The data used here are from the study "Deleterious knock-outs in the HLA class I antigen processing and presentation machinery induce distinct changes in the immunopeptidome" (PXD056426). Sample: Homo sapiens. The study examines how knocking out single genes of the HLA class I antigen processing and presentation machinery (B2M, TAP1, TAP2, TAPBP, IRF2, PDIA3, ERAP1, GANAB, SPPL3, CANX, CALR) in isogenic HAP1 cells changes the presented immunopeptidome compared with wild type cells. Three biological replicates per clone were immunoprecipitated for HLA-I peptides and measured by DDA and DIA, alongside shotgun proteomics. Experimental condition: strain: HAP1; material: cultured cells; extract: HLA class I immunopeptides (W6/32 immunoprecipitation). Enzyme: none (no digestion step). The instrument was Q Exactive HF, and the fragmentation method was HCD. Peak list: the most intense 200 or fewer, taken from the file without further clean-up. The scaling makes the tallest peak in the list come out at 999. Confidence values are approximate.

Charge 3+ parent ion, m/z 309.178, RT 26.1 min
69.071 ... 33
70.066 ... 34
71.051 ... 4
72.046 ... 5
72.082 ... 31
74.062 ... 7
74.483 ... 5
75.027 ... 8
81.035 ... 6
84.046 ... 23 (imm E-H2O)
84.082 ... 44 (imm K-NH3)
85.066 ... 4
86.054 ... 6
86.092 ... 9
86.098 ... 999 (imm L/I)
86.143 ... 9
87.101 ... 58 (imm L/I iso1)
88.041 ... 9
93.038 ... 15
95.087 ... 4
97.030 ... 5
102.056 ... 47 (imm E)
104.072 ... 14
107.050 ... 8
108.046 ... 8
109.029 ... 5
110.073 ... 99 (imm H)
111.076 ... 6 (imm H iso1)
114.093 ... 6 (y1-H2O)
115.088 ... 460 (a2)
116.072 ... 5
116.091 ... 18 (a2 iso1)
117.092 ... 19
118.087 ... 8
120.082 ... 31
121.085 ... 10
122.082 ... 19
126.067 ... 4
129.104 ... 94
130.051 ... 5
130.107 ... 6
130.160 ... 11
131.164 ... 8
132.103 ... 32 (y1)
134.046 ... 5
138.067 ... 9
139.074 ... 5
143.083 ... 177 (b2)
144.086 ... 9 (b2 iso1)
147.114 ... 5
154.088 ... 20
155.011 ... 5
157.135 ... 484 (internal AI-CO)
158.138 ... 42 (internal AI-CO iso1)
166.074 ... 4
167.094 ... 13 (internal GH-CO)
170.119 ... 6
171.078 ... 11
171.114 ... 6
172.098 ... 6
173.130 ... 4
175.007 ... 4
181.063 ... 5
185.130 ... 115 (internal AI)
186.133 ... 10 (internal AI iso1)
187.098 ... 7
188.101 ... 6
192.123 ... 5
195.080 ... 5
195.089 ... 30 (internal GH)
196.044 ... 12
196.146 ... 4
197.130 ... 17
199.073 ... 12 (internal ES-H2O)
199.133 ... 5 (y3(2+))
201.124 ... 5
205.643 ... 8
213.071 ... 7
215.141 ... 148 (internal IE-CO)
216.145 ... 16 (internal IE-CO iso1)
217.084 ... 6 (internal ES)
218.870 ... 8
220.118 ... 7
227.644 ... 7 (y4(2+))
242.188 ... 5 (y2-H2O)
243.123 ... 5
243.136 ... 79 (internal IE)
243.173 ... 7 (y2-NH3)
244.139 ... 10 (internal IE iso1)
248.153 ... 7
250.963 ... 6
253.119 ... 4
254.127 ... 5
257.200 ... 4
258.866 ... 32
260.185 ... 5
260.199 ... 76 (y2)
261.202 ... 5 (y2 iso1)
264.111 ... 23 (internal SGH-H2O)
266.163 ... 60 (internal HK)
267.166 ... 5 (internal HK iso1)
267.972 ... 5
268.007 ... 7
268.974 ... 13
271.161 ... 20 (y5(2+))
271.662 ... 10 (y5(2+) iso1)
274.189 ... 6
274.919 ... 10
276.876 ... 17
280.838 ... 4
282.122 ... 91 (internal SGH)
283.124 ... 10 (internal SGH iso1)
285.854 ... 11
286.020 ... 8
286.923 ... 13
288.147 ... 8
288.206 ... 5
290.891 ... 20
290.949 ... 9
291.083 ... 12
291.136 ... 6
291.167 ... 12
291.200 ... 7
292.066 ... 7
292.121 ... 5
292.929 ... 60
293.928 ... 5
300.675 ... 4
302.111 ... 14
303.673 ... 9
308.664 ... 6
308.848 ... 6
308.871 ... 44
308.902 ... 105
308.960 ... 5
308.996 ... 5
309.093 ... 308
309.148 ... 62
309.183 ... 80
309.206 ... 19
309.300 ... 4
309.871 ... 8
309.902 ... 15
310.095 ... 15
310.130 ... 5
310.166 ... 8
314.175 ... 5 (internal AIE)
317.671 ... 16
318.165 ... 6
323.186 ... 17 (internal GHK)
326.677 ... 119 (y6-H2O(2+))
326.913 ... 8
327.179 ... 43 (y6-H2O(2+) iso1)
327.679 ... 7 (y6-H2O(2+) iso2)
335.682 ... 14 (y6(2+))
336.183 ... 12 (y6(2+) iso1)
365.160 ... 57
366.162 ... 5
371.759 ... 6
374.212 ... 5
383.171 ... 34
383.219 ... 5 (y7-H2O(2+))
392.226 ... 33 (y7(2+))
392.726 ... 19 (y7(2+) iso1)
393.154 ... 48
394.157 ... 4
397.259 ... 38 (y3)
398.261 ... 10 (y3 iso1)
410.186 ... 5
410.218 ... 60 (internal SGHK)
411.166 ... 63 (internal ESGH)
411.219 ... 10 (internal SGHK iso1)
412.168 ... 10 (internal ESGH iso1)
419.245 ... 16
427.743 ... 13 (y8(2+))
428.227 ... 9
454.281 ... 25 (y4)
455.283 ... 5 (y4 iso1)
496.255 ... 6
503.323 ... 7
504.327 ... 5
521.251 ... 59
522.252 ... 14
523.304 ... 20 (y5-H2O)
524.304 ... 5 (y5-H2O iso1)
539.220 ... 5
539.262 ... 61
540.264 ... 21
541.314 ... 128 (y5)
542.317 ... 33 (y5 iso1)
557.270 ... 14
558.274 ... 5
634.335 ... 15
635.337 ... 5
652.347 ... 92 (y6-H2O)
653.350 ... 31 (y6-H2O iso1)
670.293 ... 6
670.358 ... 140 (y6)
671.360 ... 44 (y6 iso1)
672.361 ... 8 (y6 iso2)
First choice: AAIESGHKL - very strong, 99%
Mods: none | Molecular formula: C40H68N12O13 | Matched intensity: 67% | Source protein: Peroxisome proliferator-activated receptor gamma coactivator-related protein 1 (PPRC1, Q5VV67) | Position in protein: 1596-1604 | Protein's organism: Homo sapiens | Neutral mass: 924.512 Da | Residues whose order the peaks leave open: none